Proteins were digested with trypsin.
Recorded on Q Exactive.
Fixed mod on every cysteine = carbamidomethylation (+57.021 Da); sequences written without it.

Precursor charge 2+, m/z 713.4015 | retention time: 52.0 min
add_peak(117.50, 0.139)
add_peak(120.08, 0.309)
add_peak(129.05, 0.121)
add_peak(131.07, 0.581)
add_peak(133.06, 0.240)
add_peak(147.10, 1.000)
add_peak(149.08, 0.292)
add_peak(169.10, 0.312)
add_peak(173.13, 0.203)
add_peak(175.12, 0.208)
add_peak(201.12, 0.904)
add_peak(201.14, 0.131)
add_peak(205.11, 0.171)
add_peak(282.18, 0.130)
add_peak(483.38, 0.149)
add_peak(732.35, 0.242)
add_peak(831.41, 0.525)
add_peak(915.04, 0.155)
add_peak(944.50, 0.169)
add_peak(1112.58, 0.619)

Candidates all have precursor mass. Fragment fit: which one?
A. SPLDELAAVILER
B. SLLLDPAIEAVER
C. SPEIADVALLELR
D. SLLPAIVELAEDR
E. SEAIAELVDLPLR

Option D, SLLPAIVELAEDR. Matched b and y fragment ions: 1 for A, 3 for B, 1 for C, 5 for D and 1 for E.

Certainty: 99%
Annotation: 201.12 -> b2, 831.41 -> y7, 169.10 -> internal PA, 732.35 -> y6, 175.12 -> y1, 173.13 -> a2, 944.50 -> y8, 282.18 -> internal LPA